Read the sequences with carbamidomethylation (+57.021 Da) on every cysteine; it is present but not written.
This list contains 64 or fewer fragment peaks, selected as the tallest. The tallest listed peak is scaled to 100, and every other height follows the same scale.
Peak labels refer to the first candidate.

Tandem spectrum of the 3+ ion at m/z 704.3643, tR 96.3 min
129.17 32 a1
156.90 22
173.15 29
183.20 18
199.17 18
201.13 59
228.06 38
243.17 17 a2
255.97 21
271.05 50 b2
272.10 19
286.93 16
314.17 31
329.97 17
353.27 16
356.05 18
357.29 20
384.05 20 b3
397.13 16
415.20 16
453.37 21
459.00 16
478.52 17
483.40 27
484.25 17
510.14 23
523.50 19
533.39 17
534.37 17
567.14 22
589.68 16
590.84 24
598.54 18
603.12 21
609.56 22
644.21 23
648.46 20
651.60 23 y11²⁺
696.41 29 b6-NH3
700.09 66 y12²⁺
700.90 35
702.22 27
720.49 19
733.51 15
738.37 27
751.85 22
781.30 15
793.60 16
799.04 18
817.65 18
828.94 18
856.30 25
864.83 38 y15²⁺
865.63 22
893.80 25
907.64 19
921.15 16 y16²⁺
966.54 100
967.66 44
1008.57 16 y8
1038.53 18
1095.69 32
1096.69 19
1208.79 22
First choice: [Carbamyl]-LNIIDTPGHVDFTIEVER
Reliability: 0.25
Next best: none found
Precursor neutral mass: 2110.071 Da

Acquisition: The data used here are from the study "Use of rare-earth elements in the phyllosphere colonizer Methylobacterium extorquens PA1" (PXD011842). Organism(s): Methylorubrum extorquens PA1. Sample conditions: strain: PA1; material: bacterial cells. Proteins were digested with trypsin. MS2 spectra: HCD, acquired on Orbitrap Fusion. Fragment masses are of low resolution, good to about 0.5 m/z.